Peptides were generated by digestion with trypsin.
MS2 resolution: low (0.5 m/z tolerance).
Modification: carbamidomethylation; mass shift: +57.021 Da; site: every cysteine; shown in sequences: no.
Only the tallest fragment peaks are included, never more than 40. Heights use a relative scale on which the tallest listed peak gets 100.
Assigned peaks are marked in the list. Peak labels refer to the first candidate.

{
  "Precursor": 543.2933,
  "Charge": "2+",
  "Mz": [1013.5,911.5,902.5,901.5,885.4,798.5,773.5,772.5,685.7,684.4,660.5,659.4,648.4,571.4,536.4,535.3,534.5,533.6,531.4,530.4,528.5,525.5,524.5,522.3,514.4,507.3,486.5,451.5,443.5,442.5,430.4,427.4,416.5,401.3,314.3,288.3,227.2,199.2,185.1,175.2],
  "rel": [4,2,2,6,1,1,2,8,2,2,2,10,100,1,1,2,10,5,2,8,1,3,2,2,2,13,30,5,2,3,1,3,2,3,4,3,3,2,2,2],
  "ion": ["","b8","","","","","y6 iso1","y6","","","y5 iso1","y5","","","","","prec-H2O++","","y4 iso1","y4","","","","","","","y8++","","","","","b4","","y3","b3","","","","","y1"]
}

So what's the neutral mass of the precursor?
1084.572 Da, obtained as 2 × (m/z − 1.00728).

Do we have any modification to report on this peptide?
No reportable modification.

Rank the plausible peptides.
LSLIEEEPR
Assignment confidence: 0.99

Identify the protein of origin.
Uncharacterized protein (CGI_10012416, K1QAB8), residues 119 to 127.

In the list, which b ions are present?
b3, b4 and b8.